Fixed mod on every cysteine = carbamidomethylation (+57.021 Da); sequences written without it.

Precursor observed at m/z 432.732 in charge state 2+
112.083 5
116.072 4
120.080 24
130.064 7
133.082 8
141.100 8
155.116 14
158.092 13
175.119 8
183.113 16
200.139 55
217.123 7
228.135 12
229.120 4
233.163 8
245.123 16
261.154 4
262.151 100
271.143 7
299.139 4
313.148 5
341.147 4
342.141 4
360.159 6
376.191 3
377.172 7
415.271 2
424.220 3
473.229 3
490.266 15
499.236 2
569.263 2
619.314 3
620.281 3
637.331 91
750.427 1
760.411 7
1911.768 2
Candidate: NIFLDSR, near certain, 98%
Intensity explained: 73%
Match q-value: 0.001
Cleavage: one end was not made by the enzyme
Fragment assignments: 175.12 y1; 262.15 y2; 377.17 y3; 490.27 y4; 637.33 y5; 228.14 b2; 158.09 y1-NH3; 245.12 y2-NH3; 473.23 y4-NH3; 619.31 y5-H2O; 200.14 a2; 424.22 prec-NH3++; 229.12 internal LD; 120.08 F immonium

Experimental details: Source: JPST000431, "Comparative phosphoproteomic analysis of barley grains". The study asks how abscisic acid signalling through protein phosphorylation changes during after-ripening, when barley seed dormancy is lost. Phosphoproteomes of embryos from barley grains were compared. Sample details: organism: Hordeum vulgare; material: seed embryo; extract: phosphopeptide enrichment (HAMMOC). Digested with trypsin. The instrument in this experiment was TripleTOF 5600.